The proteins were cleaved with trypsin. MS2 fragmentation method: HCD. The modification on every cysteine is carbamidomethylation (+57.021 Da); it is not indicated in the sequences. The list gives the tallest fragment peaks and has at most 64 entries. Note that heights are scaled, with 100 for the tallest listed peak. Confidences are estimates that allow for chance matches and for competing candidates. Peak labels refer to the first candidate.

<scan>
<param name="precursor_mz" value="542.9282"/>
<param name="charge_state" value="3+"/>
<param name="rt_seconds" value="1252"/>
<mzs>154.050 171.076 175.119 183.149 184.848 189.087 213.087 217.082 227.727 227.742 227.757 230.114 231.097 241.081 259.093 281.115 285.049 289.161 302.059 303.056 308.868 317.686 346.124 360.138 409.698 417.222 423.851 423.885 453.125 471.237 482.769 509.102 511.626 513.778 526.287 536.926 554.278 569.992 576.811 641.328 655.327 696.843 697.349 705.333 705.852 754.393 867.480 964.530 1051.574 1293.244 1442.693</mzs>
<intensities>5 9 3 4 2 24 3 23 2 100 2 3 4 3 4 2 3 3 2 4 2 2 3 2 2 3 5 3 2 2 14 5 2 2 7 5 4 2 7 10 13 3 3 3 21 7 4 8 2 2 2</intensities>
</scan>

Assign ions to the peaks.
175.119 y1 +R | 289.161 y2 +N | 417.222 y3 +Q | 554.278 y4 +H | 655.327 y5 +T | 754.393 y6 +V | 867.480 y7 +L | 964.530 y8 +P | 482.769 y8^2+ | 1051.574 y9 +S | 526.287 y9^2+ | 576.811 y10^2+ +T | 641.328 y11^2+ +E | 705.852 y12^2+ +E | 217.082 b2 +SE | 346.124 b3 +E | 696.843 y12-H2O^2+ | 189.087 a2 | 536.926 precursor-H2O^3+ | 213.087 int. ET-H2O | 231.097 int. ET | 241.081 int. EE-H2O | 259.093 int. EE | 360.138 int. EET | 697.349 y12-H2O^2+ iso1

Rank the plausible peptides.
- SEEETSPLVTHQNR (confidence 99%)

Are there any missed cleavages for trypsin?
None present.

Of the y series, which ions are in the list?
y1, y2, y3, y4, y5, y6, y7, y8, y9, y10, y11 and y12.

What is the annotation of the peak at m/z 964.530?
Peak at m/z 964.530, assigned y8: the last 8 residues (PLVTHQNR), charge 1+.

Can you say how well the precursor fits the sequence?
Since the calculated m/z is 542.9288, the error works out to -1.1 ppm.